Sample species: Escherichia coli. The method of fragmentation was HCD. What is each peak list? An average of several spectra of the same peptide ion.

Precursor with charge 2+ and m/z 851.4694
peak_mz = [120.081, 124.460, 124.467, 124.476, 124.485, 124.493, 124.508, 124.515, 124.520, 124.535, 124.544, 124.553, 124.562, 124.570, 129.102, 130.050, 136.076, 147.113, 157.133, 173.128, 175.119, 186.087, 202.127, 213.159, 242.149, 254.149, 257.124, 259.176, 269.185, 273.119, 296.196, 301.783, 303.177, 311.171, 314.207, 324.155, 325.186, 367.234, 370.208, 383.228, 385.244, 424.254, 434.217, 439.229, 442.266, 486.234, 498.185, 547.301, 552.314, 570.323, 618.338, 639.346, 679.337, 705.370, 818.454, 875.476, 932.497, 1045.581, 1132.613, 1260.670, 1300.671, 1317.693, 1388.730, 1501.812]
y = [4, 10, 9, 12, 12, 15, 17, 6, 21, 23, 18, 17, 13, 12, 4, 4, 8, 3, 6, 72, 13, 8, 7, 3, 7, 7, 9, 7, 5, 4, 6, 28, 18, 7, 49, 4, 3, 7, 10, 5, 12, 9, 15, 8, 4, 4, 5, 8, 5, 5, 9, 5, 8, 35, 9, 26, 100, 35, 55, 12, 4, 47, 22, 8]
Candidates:
  TVLAGQSLGGISALMGAR (99%)
Calculated mass: 1700.9243 Da
Explained intensity: 67%
Assignments: 173.128 = a2; 175.119 = y1; 186.087 = GQ internal; 213.159 = VL internal; 242.149 = LAG internal; 257.124 = AGQ internal; 273.119 = GQS internal; 296.196 = b3-H2O; 303.177 = y3; 314.207 = b3; 367.234 = b4-H2O; 370.208 = LAGQ internal; 385.244 = b4; 424.254 = b5-H2O; 434.217 = y4; 442.266 = b5; 547.301 = y5; 552.314 = b6-H2O; 570.323 = b6; 618.338 = y6; 639.346 = b7-H2O; 705.370 = y7; 818.454 = y8; 875.476 = y9; 932.497 = y10; 1045.581 = y11; 1132.613 = y12; 1260.670 = y13; 1300.671 = y14-NH3; 1317.693 = y14; 1388.730 = y15; 1501.812 = y16